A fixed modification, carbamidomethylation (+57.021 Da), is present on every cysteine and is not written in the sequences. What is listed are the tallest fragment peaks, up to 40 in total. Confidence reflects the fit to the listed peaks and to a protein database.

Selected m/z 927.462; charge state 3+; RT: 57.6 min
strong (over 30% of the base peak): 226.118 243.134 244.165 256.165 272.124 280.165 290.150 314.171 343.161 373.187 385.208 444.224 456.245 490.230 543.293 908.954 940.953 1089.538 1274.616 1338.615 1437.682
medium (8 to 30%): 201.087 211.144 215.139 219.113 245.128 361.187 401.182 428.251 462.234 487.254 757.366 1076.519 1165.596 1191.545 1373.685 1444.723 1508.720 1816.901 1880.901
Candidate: AAIEAFPSLPQFAVFDTAFHQTM(ox)PK
Match probability: 99%
Mods: oxidation on M23
Elemental formula: C130H190N30O36S
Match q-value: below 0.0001
Protein's organism: Aliivibrio salmonicida
Measured neutral mass: 2779.364 Da
Order not shown by the fragments: A1-I3, P7-L9, P10-F12, T17-F19, H20-M23, P24-K25
Fragment annotation:
y2	244.165
y6	757.366
y9	1076.519
y10	1191.545
y11	1338.615
y12	1437.682
y13	1508.720
y16	1880.901
y16++	940.953
y19++	1089.538
b3	256.165
b4	385.208
b5	456.245
y11-CH4SO	1274.616
y12-CH4SO	1373.685
y13-CH4SO	1444.723
y16-CH4SO	1816.901
y16-CH4SO++	908.954
a5	428.251
int AIE	314.171
int PQF	373.187
int PQFA	444.224
int PQFAV	543.293

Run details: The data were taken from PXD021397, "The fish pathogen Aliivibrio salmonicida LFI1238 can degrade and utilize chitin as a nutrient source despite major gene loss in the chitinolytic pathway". Sample species: Aliivibrio salmonicida LFI1238. Cleavage enzyme: trypsin. Which instrument and fragmentation? Q Exactive and HCD.